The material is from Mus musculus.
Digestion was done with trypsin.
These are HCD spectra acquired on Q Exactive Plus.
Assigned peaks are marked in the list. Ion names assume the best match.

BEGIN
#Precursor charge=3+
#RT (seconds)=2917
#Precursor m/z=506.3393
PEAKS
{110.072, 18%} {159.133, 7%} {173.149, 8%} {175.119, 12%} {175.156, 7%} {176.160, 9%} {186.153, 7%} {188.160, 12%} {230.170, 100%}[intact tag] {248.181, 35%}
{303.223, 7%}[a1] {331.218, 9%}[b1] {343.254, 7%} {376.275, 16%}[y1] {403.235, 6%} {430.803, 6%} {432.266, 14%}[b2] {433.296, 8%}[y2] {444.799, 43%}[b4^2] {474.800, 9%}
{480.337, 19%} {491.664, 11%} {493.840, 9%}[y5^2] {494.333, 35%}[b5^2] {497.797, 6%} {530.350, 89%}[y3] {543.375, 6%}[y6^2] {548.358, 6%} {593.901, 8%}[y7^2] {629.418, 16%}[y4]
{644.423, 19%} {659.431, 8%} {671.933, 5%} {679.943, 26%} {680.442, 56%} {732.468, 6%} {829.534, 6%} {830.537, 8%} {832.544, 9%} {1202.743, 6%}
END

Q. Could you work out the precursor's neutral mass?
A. Evaluating 3 × (m/z − 1.00728) gives 1515.996 Da.

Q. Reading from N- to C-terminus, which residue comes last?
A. Residue: lysine (K).

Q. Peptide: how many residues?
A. Its length is 8 residues.

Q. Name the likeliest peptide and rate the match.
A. [TMT6plex]-TTVK[TMT6plex]VPGK[TMT6plex]
P(correct): 0.99